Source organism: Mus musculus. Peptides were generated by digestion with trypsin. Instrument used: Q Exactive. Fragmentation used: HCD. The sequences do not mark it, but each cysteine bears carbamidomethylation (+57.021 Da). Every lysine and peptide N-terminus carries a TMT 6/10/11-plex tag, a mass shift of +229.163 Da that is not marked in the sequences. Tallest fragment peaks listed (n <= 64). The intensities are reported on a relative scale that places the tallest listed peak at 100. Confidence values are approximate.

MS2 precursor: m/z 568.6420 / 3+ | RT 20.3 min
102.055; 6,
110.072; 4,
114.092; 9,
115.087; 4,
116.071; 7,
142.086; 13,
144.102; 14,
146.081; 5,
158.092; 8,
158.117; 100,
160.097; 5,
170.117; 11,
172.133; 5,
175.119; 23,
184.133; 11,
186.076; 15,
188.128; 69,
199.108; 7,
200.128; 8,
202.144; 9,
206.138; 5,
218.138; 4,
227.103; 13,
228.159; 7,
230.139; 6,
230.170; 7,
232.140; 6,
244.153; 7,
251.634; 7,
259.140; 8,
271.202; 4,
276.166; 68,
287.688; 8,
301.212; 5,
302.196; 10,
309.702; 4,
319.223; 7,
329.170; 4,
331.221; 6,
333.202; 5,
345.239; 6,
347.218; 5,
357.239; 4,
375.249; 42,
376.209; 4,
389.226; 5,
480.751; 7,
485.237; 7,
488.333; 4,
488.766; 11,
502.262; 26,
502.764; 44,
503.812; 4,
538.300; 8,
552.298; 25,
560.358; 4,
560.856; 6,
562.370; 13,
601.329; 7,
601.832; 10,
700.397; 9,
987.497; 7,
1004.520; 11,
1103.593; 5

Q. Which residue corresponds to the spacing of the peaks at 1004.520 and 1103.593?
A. Measured gap 99.073 versus residue mass 99.068: a match to valine (V).

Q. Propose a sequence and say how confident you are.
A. TRETGTEVVPETR
Estimated confidence: very strong, 99%

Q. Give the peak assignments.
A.
| m/z | ion |
|---|---|
| 175.119 | y1 |
| 276.166 | y2 |
| 502.262 | y4 |
| 251.634 | y4++ |
| 601.329 | y5 |
| 700.397 | y6 |
| 331.221 | b1 |
| 1004.520 | b7 |
| 502.764 | b7++ |
| 1103.593 | b8 |
| 552.298 | b8++ |
| 601.832 | b9++ |
| 158.092 | y1-NH3 |
| 259.140 | y2-NH3 |
| 485.237 | y4-NH3 |
| 102.055 | immonium E |
| 230.170 | cleaved tag |

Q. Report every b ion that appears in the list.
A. b1, b7, b8 and b9.

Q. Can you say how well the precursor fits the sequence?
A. With a calculated m/z of 568.6424, the error comes to -0.6 ppm.

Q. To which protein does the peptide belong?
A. KN motif and ankyrin repeat domain-containing protein 3 (Kank3, Q9Z1P7), residues 299 to 311.